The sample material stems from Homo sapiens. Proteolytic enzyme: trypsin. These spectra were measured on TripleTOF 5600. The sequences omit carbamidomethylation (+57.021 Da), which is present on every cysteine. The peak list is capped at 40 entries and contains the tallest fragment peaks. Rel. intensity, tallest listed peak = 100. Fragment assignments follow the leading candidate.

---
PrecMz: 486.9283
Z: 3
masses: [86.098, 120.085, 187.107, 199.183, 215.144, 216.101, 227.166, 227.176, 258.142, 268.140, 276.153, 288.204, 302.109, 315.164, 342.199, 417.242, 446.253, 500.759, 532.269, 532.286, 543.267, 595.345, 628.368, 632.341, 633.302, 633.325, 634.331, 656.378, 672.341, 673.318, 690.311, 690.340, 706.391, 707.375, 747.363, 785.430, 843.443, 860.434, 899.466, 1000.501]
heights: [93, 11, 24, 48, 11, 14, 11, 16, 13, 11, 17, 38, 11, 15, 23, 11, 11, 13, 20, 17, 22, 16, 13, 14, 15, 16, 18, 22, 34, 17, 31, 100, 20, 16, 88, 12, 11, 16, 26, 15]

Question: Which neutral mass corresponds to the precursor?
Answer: Neutral mass: 1457.763 Da; formula: (m/z − 1.00728) × 3.

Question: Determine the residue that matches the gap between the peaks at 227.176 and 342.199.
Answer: A difference of 115.023 is observed; it matches aspartate (D), residue mass 115.027.

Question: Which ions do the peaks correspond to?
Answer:
y2 288.20
y3 417.24
y4 532.27
y5 633.33
y6 690.34
y8 860.43
b2 227.18
b3 342.20
y6-H2O 672.34
y6-NH3 673.32
y7-H2O 785.43
y9-H2O 899.47
y10-H2O 1000.50
y10-H2O++ 500.76
a2 199.18
int(VTG) 258.14
int(VTGG) 315.16
Imm-L/I 86.10

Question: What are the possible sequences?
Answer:
  LLDVTGGLGTDELR (prob. 99%)